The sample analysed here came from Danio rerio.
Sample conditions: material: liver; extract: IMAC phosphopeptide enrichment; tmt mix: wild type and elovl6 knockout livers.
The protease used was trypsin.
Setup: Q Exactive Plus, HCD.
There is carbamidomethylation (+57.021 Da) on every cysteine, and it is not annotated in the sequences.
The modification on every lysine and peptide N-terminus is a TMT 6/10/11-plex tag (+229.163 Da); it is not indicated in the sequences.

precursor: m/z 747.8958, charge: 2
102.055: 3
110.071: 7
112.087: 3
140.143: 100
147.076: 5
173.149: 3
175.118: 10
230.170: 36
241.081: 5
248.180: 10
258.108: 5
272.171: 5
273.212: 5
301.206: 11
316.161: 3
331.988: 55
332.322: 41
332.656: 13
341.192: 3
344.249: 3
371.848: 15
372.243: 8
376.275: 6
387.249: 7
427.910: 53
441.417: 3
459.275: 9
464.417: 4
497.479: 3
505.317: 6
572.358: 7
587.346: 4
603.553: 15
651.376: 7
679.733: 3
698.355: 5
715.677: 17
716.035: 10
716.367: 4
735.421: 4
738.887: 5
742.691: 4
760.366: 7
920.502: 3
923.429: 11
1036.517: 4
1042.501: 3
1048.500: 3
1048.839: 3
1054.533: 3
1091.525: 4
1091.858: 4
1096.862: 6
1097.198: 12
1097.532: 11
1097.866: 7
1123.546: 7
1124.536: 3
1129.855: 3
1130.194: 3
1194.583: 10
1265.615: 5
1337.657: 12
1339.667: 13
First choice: AASIYGGAGGQGTR, 0.99
Modifications: only the fixed ones; Chemical formula: C60[13C]4H104N19[15N]O21; Share of listed intensity explained: 22%; Bonds covered: 7 of 13; Measured neutral mass: 1493.777 Da; Stretches of unproven order: G6-A8, G9-T13
Labelled peaks:
mz,ion
112.087,imm R-17
175.118,y1
230.170,intact tag
273.212,a1
301.206,b1
316.161,y3-17
344.249,a2
372.243,b2
459.275,b3
572.358,b4
735.421,b5
738.887,p-18^2+
760.366,y9
920.502,b8
923.429,y10
1036.517,y11
1123.546,y12
1194.583,y13